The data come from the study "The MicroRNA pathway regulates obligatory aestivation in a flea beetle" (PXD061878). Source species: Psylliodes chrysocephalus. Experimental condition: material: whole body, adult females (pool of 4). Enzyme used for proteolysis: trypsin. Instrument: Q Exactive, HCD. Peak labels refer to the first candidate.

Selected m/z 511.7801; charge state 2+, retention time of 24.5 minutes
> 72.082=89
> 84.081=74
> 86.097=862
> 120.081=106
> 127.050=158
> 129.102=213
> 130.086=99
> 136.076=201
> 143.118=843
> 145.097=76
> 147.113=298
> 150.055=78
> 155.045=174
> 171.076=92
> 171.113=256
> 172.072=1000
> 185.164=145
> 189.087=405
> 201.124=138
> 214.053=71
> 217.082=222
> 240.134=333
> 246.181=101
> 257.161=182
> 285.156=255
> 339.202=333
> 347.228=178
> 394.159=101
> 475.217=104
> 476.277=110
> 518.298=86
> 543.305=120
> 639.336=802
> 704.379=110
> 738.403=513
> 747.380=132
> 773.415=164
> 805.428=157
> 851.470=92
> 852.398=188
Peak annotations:
147.113 y1
246.181 y2
347.228 y3
639.336 y5
738.403 y6
172.072 b2
285.156 b3
129.102 y1-H2O
130.086 y1-NH3
155.045 b2-NH3
257.161 a3
201.124 int TV
394.159 int YET
72.082 immonium V
84.081 immonium K-NH3
86.097 immonium L/I
136.076 immonium Y
Putative peptide: GNIVYETVK
Match probability: 99%
Mods: none
Elemental formula: C46H75N11O15
Theoretical neutral mass: 1021.5444 Da
Error: +1.2 ppm
Intensity explained: 55%
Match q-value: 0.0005
Residues whose order the peaks leave open: G1-N2, Y5-E6